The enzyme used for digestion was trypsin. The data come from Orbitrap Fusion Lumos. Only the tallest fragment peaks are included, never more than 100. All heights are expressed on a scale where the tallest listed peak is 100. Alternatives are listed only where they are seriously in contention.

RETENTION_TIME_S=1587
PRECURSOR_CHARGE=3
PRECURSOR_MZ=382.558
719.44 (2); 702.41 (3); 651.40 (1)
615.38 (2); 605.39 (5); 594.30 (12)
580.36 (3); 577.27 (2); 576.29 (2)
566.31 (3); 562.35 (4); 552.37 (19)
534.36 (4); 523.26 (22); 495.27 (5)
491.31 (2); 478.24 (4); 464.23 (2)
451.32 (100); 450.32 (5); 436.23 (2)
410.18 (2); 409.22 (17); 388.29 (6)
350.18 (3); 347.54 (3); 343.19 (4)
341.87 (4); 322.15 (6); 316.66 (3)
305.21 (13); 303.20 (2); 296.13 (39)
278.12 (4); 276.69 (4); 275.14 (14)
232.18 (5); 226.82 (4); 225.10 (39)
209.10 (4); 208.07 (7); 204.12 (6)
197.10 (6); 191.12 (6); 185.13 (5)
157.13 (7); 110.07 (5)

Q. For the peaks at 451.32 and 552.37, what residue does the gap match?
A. The residue matching the gap of 101.05 is threonine (T), residue mass 101.05.

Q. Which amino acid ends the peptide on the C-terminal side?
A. It is lysine (K).

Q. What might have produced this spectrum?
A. SHALNATK[TMTpro]
Conf.: 99%
Next best: none close

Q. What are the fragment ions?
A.
  110.07 Imm-H
  157.13 internal AL-CO
  185.13 internal AL
  197.10 a_2
  209.10 internal HA
  225.10 b_2
  276.69 y_2++
  278.12 b_3-H2O
  296.13 b_3
  303.20 y_3-H2O++
  305.21 whole tag
  409.22 b_4
  436.23 internal HALN
  451.32 y_1
  495.27 a_5
  523.26 b_5
  534.36 y_2-H2O
  552.37 y_2
  566.31 a_6
  576.29 b_6-H2O
  577.27 b_6-NH3
  594.30 b_6
  605.39 y_3-H2O
  719.44 y_4-H2O

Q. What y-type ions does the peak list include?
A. y1 and y2.

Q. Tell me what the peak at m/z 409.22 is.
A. The peak at m/z 409.22 is b_4: the first 4 residues (SHAL), charge 1+.